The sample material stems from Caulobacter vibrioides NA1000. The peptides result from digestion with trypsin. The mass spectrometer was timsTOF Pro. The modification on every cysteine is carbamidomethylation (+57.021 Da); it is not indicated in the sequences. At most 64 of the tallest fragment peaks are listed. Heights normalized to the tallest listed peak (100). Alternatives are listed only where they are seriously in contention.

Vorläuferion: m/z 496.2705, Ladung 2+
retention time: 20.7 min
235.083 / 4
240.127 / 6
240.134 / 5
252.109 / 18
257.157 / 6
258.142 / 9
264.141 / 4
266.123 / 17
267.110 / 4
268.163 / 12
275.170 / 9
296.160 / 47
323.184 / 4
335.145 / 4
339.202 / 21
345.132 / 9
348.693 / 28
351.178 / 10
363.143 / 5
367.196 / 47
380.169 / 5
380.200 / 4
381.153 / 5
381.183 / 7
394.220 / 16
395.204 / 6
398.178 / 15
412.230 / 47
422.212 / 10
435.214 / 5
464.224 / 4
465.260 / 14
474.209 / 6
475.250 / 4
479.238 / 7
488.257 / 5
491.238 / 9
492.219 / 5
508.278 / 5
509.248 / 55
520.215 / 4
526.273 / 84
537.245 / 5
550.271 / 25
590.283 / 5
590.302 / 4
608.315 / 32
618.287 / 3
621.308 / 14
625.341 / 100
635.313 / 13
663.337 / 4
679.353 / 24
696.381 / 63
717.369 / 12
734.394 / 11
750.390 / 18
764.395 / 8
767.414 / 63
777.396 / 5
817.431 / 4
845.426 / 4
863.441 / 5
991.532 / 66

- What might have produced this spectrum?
  (-17.03)-QLAAVNHQK - almost certain

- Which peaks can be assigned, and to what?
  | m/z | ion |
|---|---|
| 252.109 | NH internal |
| 258.142 | y2-NH3 |
| 266.123 | HQ internal |
| 268.163 | a3 |
| 275.170 | y2 |
| 296.160 | b3 |
| 339.202 | a4 |
| 348.693 | y6²⁺ |
| 351.178 | VNH internal |
| 367.196 | b4 |
| 380.169 | NHQ internal |
| 394.220 | y3-H2O |
| 395.204 | y3-NH3 |
| 412.230 | y3 |
| 422.212 | AVNH internal |
| 479.238 | VNHQ internal |
| 509.248 | y4-NH3 |
| 526.273 | y4 |
| 608.315 | y5-NH3 |
| 625.341 | y5 |
| 679.353 | y6-NH3 |
| 696.381 | y6 |
| 717.369 | b7 |
| 750.390 | y7-NH3 |
| 767.414 | y7 |
| 817.431 | a8 |
| 845.426 | b8 |
| 991.532 | precursor |